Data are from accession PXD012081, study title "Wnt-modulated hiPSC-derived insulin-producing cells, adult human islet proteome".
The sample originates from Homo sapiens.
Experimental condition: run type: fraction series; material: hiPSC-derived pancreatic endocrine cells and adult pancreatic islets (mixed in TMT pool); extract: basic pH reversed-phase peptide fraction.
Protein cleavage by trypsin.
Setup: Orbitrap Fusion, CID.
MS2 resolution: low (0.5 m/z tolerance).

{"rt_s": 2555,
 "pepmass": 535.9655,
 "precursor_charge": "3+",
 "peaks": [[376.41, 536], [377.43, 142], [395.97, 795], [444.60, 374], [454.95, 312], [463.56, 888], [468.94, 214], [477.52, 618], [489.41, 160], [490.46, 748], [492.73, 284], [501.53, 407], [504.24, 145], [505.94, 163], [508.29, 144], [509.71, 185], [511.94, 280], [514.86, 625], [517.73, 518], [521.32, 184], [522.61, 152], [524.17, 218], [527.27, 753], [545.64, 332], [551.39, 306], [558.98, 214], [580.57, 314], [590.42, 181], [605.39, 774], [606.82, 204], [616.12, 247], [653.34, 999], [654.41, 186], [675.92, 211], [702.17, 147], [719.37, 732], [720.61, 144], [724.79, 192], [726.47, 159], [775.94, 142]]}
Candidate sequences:
1. [TMT6plex]-FLDNPHYNK[TMT6plex] [99%]
Chemical formula: C69[13C]8H114N16[15N]2O19
Error: +1.9 ppm
Matched intensity: 46%
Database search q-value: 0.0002
Source protein: Eukaryotic translation initiation factor 2-alpha kinase 3 (EIF2AK3, Q9NZJ5)
Location: 500-508
Protein's organism: Homo sapiens
Residues the ladder does not order: F1-D3, Y7-N8
Annotation:
m/z 376.41: y1
m/z 653.34: y3
m/z 395.97: y4^2
m/z 444.60: y5^2
m/z 501.53: y6^2
m/z 605.39: b3
m/z 719.37: b4
m/z 477.52: b6^2
m/z 616.12: b8^2
m/z 490.46: y2 or b2
m/z 558.98: y7^2 or b7^2
m/z 654.41: y3 13C